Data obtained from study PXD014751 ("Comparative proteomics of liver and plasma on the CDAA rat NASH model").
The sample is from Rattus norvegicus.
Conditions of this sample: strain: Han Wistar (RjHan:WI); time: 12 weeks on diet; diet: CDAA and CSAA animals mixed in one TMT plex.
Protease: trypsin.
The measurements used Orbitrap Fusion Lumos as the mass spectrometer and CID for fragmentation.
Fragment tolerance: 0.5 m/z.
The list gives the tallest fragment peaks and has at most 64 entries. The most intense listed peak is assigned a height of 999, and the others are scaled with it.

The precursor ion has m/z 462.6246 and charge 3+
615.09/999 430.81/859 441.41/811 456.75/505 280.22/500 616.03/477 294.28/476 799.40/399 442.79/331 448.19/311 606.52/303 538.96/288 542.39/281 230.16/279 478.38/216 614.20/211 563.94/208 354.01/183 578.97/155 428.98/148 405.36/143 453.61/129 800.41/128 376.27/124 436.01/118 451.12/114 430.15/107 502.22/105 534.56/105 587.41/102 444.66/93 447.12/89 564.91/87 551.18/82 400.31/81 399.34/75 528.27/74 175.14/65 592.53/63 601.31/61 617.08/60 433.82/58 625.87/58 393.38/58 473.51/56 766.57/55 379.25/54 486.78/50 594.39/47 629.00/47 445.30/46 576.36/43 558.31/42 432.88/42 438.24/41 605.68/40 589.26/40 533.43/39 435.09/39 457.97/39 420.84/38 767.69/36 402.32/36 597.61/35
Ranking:
1. (tmt)-K(tmt)PTVAQQR	99%
PTMs: a TMT 6/10/11-plex tag on the N-terminus and a TMT 6/10/11-plex tag on K1
Elemental formula: C55[13C]8H110N16[15N]2O16
Theoretical neutral mass: 1384.8556 Da
Intensity explained: 28%
Bond coverage: 6 of 7
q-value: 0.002
From protein: Inter-alpha-trypsin inhibitor heavy chain 2 (Itih2, A0A8I5ZVC4)
Neutral mass: 1384.852 Da
Specificity: one end was not made by the enzyme
Order not shown by the fragments: P2-T3
Peak assignments: 175.14 = y1 +R | 502.22 = y4 +AQQ | 601.31 = y5 +V | 799.40 = y7 +PT | 400.31 = y7^2+ | 587.41 = b1 +(tmt)-K(tmt) | 294.28 = b1^2+ | 442.79 = b4^2+ +PTV | 478.38 = b5^2+ +A | 542.39 = b6^2+ +Q | 606.52 = b7^2+ +Q | 456.75 = prec-18^3+ | 800.41 = y7 M+1